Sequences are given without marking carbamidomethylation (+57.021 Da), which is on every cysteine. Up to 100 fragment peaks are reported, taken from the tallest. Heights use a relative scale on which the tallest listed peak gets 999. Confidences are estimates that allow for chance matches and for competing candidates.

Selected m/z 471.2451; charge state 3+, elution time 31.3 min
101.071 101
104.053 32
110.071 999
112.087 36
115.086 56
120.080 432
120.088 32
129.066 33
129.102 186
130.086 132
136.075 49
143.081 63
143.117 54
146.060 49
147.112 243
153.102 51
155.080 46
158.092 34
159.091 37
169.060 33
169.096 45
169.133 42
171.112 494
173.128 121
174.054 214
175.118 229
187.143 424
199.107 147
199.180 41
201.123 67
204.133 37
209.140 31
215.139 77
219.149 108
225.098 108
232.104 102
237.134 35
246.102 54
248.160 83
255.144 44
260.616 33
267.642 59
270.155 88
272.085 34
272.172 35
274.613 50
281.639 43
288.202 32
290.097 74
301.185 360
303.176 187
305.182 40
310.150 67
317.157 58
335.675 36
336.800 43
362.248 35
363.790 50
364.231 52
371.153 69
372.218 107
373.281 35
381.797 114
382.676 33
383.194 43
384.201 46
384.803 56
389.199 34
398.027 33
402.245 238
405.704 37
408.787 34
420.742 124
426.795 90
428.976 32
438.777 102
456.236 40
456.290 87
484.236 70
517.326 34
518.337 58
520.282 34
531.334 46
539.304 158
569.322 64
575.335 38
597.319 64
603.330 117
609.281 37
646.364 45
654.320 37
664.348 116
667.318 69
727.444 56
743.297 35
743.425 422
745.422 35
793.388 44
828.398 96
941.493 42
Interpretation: FVHSLGTMHVAGR - 99%
Molecular formula: C62H98N20O16S
Theoretical neutral mass: 1410.7190 Da
Precursor mass error: -3.9 ppm
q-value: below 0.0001
From protein: HD/PDEase domain-containing protein (NITMOv2_3545, A0A0K2GH56)
Residues: 74-86
Observed mass: 1410.713 Da
Residues whose order the peaks leave open: F1-V2, L5-T7, A11-G12
Labelled peaks: 104.053 [immonium M], 110.071 [immonium H], 112.087 [immonium R-NH3], 120.080 [immonium F], 158.092 [y(1)-NH3], 175.118 [y(1)], 219.149 [a(2)], 270.155 [y(5)²⁺], 303.176 [y(3)], 335.675 [y(6)²⁺], 384.201 [b(3)], 389.199 [y(11)³⁺], 402.245 [y(4)], 405.704 [y(8)-H2O²⁺], 539.304 [y(5)], 941.493 [y(9)]

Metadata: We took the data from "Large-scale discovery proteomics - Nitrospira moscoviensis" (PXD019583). Taxon: Nitrospira moscoviensis. The sample: run type: fraction series; strain: M-1; genome: NZ_CP011801.1; material: cells; medium: NOB mineral salts medium with nitrite; setting: membrane bioreactor, steady state; extract: soluble protein fraction, high pH reversed-phase fractionated; fraction: high pH fraction 8. Enzyme: trypsin. Spectra were acquired on Q Exactive.